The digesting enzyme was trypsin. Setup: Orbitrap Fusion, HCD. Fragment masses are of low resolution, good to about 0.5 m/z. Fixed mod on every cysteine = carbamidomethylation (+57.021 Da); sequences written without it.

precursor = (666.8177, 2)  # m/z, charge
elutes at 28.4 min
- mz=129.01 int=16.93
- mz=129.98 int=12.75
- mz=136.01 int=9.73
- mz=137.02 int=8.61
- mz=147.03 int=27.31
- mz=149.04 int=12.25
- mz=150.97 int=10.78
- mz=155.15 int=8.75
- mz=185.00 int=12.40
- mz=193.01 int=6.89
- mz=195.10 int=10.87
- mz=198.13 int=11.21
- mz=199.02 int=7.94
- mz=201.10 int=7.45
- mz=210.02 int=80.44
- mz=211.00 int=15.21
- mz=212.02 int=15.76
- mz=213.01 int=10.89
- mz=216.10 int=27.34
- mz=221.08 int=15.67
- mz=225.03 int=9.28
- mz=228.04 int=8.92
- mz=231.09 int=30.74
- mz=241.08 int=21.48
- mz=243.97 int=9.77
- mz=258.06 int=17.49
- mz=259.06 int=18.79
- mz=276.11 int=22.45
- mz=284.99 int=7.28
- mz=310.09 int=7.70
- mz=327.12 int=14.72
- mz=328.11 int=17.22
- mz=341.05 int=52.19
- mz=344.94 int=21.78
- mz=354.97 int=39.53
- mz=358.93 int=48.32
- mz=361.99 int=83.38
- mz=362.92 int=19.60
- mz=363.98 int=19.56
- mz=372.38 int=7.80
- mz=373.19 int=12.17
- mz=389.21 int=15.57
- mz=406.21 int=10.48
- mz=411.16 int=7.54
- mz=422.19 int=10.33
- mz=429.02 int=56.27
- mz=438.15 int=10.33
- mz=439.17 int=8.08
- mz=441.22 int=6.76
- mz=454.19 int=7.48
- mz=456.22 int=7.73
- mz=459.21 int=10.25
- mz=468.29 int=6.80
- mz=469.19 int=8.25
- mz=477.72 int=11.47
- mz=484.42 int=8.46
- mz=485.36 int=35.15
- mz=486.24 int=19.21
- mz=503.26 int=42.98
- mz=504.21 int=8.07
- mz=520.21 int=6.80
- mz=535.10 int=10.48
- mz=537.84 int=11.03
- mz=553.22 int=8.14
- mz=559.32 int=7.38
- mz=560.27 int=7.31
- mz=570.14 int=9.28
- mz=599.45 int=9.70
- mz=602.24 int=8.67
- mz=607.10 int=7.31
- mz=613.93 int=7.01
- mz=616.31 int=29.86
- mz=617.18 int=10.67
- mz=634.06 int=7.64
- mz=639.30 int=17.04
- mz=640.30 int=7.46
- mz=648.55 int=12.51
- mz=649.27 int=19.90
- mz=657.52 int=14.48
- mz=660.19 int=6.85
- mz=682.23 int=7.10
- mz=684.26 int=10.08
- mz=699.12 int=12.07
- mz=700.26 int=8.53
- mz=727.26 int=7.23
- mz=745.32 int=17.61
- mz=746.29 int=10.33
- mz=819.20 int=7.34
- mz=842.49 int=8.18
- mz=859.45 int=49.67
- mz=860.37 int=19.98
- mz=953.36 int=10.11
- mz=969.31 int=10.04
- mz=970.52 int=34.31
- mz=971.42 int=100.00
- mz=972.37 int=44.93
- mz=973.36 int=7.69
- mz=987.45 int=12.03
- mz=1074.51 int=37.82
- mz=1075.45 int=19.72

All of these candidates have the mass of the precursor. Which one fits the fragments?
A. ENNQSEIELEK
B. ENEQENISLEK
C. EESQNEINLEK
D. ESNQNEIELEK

Chosen: C (EESQNEINLEK). b and y ions matched to peaks: 6 for A, 6 for B, 13 for C and 6 for D.

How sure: high
Identified fragments:
* 147.03 = y1
* 231.09 = a2
* 241.08 = b2-H2O
* 259.06 = b2
* 276.11 = y2
* 328.11 = b3-H2O
* 373.19 = y6^2
* 389.21 = y3
* 456.22 = b4-H2O
* 503.26 = y4
* 504.21 = y4 isotope
* 537.84 = y9^2
* 570.14 = b5-H2O
* 602.24 = y10^2
* 616.31 = y5
* 617.18 = y5 isotope
* 745.32 = y6
* 746.29 = y6 isotope
* 859.45 = y7
* 860.37 = y7 isotope
* 987.45 = y8
* 1074.51 = y9
* 1075.45 = y9 isotope